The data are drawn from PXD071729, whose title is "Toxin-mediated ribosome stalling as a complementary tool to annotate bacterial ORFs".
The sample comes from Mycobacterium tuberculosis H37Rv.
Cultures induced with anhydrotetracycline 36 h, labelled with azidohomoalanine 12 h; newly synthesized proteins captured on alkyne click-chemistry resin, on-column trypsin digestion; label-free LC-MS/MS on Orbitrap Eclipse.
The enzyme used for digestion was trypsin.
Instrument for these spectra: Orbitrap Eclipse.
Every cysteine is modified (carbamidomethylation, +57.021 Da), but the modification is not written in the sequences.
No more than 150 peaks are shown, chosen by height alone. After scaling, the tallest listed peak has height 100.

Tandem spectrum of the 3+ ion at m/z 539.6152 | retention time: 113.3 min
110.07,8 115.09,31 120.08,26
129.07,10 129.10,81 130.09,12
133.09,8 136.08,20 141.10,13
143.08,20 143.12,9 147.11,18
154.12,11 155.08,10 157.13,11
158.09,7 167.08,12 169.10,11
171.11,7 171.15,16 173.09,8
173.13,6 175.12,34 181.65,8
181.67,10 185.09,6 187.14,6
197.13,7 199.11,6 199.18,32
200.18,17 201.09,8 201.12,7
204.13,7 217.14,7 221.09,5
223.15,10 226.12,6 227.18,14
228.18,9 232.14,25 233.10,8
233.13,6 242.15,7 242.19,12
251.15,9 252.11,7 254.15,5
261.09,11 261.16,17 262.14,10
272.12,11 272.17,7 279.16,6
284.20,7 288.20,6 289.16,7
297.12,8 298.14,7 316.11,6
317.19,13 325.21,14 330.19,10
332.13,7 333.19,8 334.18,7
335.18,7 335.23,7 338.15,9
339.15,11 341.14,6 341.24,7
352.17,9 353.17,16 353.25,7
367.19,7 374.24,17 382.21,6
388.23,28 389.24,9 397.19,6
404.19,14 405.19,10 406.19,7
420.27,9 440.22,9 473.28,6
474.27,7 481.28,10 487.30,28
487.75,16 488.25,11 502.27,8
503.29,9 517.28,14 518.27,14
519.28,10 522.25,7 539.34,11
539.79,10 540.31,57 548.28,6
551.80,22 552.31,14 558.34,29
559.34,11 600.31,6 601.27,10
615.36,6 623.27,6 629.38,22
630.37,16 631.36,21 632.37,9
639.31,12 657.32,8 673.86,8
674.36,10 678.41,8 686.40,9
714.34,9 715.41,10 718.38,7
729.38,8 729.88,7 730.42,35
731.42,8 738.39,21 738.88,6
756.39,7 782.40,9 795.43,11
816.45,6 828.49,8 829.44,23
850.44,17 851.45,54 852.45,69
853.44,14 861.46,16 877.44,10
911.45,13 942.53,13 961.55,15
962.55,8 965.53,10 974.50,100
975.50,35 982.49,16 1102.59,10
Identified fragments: y1+ +R (175.12), y3+ +AA (317.19), y4+ +A (388.23), y5+ +V (487.30), y6+ +A (558.34), y7+ +A (629.38), y8+ +T (730.42), y9+ +M (861.46), y12++ +AAV (551.80), b2+ +AG (129.07), b8+ (657.32), b9+ +V (756.39), y1-NH3+ (158.09), y10-H2O+ (942.53), b4-H2O+ (341.14), b5-H2O+ (440.22), b8-H2O+ (639.31), b9-H2O+ (738.39), int AAV (242.15), y4+ M+1 (389.24), y12++ M+1 (552.31), y6+ M+1 (559.34), y8+ M+1 (731.42)
Assignment: AGETVGAAVMTAAVAAAR [fairly confident]
Formula: C67H117N21O23S; Monoisotopic mass: 1615.8352 Da; Intensity explained: 18%; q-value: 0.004; Source protein: UDP-N-acetylmuramoylalanine--D-glutamate ligase (murD, P9WJL5); Protein's organism: Mycobacterium tuberculosis